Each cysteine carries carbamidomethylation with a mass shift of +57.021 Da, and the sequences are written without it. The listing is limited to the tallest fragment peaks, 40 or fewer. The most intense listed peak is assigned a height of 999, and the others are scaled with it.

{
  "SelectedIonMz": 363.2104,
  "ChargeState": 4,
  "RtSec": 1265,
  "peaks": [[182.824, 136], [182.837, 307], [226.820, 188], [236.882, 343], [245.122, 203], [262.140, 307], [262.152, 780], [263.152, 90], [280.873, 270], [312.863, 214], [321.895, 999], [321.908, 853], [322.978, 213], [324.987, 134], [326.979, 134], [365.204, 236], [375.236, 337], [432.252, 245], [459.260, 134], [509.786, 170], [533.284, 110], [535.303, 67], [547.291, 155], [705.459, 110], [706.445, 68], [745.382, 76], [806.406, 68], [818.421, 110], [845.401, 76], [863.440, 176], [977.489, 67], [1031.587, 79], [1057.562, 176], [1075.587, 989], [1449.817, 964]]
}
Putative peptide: VLKQVHPDTGISR, probability 90%
Formula: C63H108N20O19
Calculated mass: 1448.8100 Da
Mass error: +1.7 ppm
Matched intensity: 43%
Bond coverage: 5 of 12
Order not shown by the fragments: V1-H6, P7-D8, S12-R13
Peak assignments: y2-NH3 (245.12); y2 (262.15); y3 (375.24); y4 (432.25); b8^2 (459.26); b9^2 (509.79); y7 (745.38); b10-H2O (1057.56); b10 (1075.59); precursor (1449.82)

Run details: Enzyme used for proteolysis: trypsin.